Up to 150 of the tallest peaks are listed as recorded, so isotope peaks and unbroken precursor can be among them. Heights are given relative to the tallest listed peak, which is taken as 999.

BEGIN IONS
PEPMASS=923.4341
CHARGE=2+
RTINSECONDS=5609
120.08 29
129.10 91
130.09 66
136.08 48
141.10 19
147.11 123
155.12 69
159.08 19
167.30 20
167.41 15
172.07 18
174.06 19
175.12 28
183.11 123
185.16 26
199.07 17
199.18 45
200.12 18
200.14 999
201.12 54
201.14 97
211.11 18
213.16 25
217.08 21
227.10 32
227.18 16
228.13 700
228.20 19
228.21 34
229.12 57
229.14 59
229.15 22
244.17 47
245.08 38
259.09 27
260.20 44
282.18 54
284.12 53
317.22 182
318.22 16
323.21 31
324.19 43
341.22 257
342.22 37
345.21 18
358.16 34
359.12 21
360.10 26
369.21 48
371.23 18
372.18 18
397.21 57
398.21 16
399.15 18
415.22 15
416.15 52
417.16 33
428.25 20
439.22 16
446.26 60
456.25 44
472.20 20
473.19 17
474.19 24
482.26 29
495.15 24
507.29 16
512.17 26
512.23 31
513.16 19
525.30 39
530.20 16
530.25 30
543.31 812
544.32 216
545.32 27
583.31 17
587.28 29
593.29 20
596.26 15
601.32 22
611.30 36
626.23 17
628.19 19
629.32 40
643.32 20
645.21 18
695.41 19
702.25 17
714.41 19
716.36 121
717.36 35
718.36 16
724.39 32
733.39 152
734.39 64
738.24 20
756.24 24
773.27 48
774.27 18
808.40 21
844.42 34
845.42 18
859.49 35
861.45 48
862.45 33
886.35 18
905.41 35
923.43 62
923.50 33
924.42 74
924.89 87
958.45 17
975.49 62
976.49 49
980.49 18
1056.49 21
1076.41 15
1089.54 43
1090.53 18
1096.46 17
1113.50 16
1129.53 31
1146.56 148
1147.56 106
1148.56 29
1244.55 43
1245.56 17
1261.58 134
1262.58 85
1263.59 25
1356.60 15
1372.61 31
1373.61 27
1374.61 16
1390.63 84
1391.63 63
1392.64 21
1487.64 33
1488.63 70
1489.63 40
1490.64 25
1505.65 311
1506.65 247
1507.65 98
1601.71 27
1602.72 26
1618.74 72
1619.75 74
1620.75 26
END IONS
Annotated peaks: 129.10 -> y1-H2O, 130.09 -> y1-NH3, 147.11 -> y1, 172.07 -> internal GN, 199.18 -> internal LI-CO, 200.14 -> a2, 201.12 -> internal ID-CO, 201.14 -> a2 M+1, 211.11 -> b2-NH3, 217.08 -> internal DE-CO, 227.10 -> internal PE, 227.18 -> internal LI, 228.13 -> b2, 229.12 -> internal ID, 245.08 -> internal DE, 260.20 -> y2, 284.12 -> internal PEG, 317.22 -> y3, 318.22 -> y3 M+1, 323.21 -> b3-H2O, 324.19 -> b3-NH3, 341.22 -> b3, 342.22 -> b3 M+1, 358.16 -> internal IDE, 360.10 -> internal DED, 397.21 -> internal PEGL, 398.21 -> internal PEGL M+1, 428.25 -> y4-H2O, 439.22 -> b4-NH3, 446.26 -> y4, 456.25 -> b4, 473.19 -> internal IDED, 474.19 -> internal W(+3.99)PEG, 525.30 -> y5-H2O, 543.31 -> y5, 544.32 -> y5 M+1, 545.32 -> y5 M+2, 716.36 -> y6-NH3, 717.36 -> y6-NH3 M+1, 718.36 -> y6-NH3 M+2, 733.39 -> y6, 734.39 -> y6 M+1, 844.42 -> y7-NH3, 845.42 -> y7-NH3 M+1, 861.45 -> y7, 862.45 -> y7 M+1, 958.45 -> y8-NH3, 975.49 -> y8, 976.49 -> y8 M+1, 1089.54 -> y9, 1090.53 -> y9 M+1, 1096.46 -> b10-NH3, 1129.53 -> y10-NH3, 1146.56 -> y10, 1147.56 -> y10 M+1, 1148.56 -> y10 M+2, 1244.55 -> y11-NH3, 1245.56 -> y11-NH3 M+1, 1261.58 -> y11, 1262.58 -> y11 M+1, 1263.59 -> y11 M+2, 1372.61 -> y12-H2O, 1373.61 -> y12-H2O M+1, 1374.61 -> y12-H2O M+2, 1390.63 -> y12, 1391.63 -> y12 M+1, 1392.64 -> y12 M+2, 1487.64 -> y13-H2O, 1488.63 -> y13-NH3, 1489.63 -> y13-NH3 M+1, 1490.64 -> y13-NH3 M+2, 1505.65 -> y13, 1506.65 -> y13 M+1, 1507.65 -> y13 M+2, 1601.71 -> y14-NH3, 1602.72 -> y14-NH3 M+1, 1618.74 -> y14, 1619.75 -> y14 M+1, 1620.75 -> y14 M+2
Ranking:
- NLIDEDGNNQW(+3.99)PEGLK (90%)
Elemental formula: C78H120N22O30; Bond coverage: 14 of 15; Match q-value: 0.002; Observed mass: 1844.854 Da; Residues whose order the peaks leave open: N1-L2

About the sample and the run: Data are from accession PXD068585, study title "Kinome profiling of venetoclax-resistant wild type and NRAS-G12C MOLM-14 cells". The sample comes from Homo sapiens. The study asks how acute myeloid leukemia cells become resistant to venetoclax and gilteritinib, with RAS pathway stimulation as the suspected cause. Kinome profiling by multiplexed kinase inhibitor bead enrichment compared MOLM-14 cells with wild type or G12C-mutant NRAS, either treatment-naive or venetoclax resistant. Sample conditions: strain: MOLM-14; material: cells; genotype: NRAS G12C; extract: multiplexed kinase inhibitor bead enrichment. The digest was prepared with trypsin. Recorded with HCD fragmentation (instrument: Q Exactive HF).